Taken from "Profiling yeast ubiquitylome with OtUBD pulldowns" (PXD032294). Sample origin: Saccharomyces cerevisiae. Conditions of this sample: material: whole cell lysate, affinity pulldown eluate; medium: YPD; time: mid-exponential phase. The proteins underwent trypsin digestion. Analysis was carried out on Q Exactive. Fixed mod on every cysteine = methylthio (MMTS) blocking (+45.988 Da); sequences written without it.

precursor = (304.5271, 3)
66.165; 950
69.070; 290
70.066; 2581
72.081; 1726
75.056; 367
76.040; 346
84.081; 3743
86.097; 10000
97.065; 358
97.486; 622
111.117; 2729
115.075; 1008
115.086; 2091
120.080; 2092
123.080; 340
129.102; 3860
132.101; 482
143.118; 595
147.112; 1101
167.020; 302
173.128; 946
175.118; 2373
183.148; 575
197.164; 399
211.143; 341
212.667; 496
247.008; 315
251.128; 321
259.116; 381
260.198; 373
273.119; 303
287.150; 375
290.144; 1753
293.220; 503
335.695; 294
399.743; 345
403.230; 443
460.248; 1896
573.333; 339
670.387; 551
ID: LKPLGLDR
Match confidence: 99%
Modifications: none; Elemental formula: C41H74N12O11; Theoretical neutral mass: 910.5600 Da; Error: -0.6 ppm; Protein match: Imitation switch two complex protein 1 (ITC1, P53125)
Peak assignments: 70.066 imm. P, 84.081 imm. K-NH3, 86.097 imm. L/I, 175.118 y1, 183.148 int(PL-CO), 211.143 int(PL), 273.119 y2-NH3, 290.144 y2, 335.695 y6^2+, 399.743 y7^2+, 403.230 y3, 460.248 y4, 573.333 y5, 670.387 y6